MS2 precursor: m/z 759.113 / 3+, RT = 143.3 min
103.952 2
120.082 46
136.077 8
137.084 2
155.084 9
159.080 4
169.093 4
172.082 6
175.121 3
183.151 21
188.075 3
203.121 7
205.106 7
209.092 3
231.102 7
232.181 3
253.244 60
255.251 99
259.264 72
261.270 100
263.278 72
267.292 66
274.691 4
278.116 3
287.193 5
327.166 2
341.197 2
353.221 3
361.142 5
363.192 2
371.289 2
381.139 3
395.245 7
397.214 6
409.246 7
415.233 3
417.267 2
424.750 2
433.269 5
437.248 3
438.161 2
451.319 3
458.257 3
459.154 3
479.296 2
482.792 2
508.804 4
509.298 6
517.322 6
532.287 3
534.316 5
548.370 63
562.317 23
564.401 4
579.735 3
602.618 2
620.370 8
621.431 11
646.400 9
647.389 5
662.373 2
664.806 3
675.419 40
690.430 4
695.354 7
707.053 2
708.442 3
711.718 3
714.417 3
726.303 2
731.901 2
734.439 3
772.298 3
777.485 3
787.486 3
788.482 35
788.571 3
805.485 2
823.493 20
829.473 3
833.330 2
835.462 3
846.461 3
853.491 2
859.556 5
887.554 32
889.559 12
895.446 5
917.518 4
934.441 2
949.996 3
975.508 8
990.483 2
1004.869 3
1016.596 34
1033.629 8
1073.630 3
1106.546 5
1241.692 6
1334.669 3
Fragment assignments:
  451.319 y1 +K[TMTpro]
  548.370 y2 +P
  274.691 y2 2+
  823.493 y5 +FGA
  1033.629 y7 +PL
  517.322 y7 2+
  433.269 b1 +[TMTpro]-Q
  562.317 b2 +E
  788.482 b4 +IL
  887.554 b5 +V
  1016.596 b6 +E
  508.804 y7-NH3 2+
  534.316 a2
  859.556 a5
  415.233 internal-PLFG
  120.082 imm. F
Call: [TMTpro]-QEILVEPEPLFGAPK[TMTpro]
Reliability: confident, 99%
PTMs: a TMTpro tag on the N-terminus and a TMTpro tag on K15 | Matched intensity: 26% | Bonds covered: 9 of 14 | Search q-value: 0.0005 | Precursor neutral mass: 2274.317 Da | Stretches of unproven order: P7-E8, P9-L10, F11-A13

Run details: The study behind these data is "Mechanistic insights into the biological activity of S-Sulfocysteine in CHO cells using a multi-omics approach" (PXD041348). Sampled organism(s): Cricetulus griseus. Conditions of this sample: run type: fraction series; strain: CHO-K1 GS; material: cells; extract: tryptic peptides, high pH reversed-phase fraction; fraction: fraction 2. Proteins were cut into peptides with trypsin. The instrument used was timsTOF Pro.